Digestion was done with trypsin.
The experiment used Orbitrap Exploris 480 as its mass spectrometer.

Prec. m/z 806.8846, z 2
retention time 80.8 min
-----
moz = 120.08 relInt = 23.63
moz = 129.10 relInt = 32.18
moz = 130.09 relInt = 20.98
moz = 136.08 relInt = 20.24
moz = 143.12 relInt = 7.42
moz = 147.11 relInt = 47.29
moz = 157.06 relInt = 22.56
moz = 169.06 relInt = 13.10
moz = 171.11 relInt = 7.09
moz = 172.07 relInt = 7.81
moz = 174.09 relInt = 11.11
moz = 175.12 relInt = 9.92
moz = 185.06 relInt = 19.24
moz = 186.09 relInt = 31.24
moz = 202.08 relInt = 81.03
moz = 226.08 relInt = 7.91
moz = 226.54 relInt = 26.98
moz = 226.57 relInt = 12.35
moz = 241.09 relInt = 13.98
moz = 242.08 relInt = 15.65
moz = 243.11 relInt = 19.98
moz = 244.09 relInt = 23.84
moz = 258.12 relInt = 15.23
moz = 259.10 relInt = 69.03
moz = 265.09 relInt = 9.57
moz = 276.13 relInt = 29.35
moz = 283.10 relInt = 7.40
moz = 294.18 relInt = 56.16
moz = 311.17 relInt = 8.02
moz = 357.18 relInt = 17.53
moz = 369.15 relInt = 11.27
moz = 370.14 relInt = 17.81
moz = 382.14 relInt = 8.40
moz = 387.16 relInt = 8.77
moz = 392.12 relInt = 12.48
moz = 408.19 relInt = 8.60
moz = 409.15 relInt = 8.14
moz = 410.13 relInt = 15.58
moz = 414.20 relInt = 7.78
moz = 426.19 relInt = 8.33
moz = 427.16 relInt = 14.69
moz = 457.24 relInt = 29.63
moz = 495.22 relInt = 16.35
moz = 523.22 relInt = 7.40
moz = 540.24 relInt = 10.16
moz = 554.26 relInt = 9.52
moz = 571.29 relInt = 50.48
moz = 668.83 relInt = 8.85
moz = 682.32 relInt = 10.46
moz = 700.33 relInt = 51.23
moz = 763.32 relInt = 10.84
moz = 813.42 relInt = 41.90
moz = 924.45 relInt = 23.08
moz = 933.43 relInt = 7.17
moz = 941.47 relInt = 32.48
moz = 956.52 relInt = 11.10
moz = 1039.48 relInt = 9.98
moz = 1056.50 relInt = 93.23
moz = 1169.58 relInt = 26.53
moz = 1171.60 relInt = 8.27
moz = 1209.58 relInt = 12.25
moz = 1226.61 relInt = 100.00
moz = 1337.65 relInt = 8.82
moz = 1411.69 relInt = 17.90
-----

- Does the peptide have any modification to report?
  No modification to report.

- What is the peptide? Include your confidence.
  SNGQGLDQLENYFK - 0.99

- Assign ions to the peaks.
  147.11 is y1, 294.18 is y2, 457.24 is y3, 571.29 is y4, 700.33 is y5, 813.42 is y6, 941.47 is y7, 1056.50 is y8, 1169.58 is y9, 1226.61 is y10, 1411.69 is y12, 202.08 is b2, 259.10 is b3, 387.16 is b4, 129.10 is y1-H2O, 130.09 is y1-NH3, 554.26 is y4-NH3, 682.32 is y5-H2O, 924.45 is y7-NH3, 1039.48 is y8-NH3, 1209.58 is y10-NH3, 668.83 is y11-H2O++, 185.06 is b2-NH3, 241.09 is b3-H2O, 242.08 is b3-NH3, 369.15 is b4-H2O, 370.14 is b4-NH3, 427.16 is b5-NH3, 540.24 is b6-NH3, 174.09 is a2, 143.12 is int GL-CO, 171.11 is int GL, 172.07 is int NG, 186.09 is int GQ, 243.11 is int GQG, 244.09 is int DQ, 357.18 is int LDQ, 414.20 is int QGLD, 120.08 is immonium F, 136.08 is immonium Y

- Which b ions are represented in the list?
  b2, b3 and b4.